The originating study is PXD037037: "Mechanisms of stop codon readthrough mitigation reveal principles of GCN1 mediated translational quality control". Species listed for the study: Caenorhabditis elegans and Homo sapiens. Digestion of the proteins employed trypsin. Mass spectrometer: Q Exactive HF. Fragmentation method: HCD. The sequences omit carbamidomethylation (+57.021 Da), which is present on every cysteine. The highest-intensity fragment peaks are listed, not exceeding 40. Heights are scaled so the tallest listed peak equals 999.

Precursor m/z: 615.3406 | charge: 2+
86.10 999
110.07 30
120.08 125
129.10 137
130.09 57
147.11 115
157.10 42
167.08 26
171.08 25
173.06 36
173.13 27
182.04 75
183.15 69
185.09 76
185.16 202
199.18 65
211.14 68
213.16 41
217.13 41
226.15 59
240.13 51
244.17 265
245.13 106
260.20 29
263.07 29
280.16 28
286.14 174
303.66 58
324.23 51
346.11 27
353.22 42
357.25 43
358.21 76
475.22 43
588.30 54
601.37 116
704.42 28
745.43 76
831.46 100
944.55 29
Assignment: GDLITEPFLPK
Assignment confidence: very high, 99%
Mods: none
Molecular formula: C58H92N12O17
Precursor mass error: -3.0 ppm
Matched intensity: 71%
Cleavages seen: 7 of 10
Observed mass: 1228.667 Da
Residues whose order the peaks leave open: G1-D2, T5-E6, P7-F8
Assigned peaks:
m/z 86.10: L/I immonium
m/z 120.08: F immonium
m/z 129.10: y1-H2O+
m/z 130.09: y1-NH3+
m/z 147.11: y1+
m/z 173.06: b2+
m/z 183.15: internal LP-CO
m/z 211.14: internal LP
m/z 217.13: internal PF-CO
m/z 226.15: y2-H2O+
m/z 244.17: y2+
m/z 245.13: internal PF
m/z 286.14: b3+
m/z 357.25: y3+
m/z 358.21: internal PFL
m/z 475.22: internal TEPF
m/z 601.37: y5+
m/z 831.46: y7+
m/z 944.55: y8+